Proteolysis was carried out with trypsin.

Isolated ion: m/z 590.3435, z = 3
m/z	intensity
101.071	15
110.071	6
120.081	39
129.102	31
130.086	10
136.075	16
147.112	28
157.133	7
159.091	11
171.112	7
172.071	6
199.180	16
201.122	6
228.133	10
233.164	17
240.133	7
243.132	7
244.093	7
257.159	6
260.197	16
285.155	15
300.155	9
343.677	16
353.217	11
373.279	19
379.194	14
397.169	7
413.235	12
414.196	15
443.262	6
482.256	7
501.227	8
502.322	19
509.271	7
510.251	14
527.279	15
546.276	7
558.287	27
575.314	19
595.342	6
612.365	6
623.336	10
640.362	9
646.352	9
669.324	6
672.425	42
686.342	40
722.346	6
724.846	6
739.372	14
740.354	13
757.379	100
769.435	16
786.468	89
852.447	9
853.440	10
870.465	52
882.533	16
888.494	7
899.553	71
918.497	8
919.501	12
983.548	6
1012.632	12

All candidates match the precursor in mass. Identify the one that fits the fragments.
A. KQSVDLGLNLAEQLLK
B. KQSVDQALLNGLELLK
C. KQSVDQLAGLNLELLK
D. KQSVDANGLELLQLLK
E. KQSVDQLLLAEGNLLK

B, namely KQSVDQALLNGLELLK. b and y ions matched: 6 for A, 17 for B, 11 for C, 6 for D and 8 for E.

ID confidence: firm
Annotation:
Imm-Q	101.071
b2-H2O++	120.081
y1-H2O	129.102
y1-NH3	130.086
y1	147.112
int. GL	171.112
int. NG	172.071
int. LN	228.133
b2-NH3	240.133
int. LE	243.132
int. DQ	244.093
b2	257.159
y2	260.197
int. LNG	285.155
int. GLE	300.155
b6++	343.677
y3	373.279
b7++	379.194
int. GLEL	413.235
int. VDQA	414.196
b4	443.262
y4	502.322
b5	558.287
b6-NH3	669.324
y6	672.425
b6	686.342
b7-H2O	739.372
b7-NH3	740.354
b7	757.379
y7-NH3	769.435
y7	786.468
b8-H2O	852.447
b8-NH3	853.440
b8	870.465
y8-NH3	882.533
y8	899.553
b9	983.548
y9	1012.632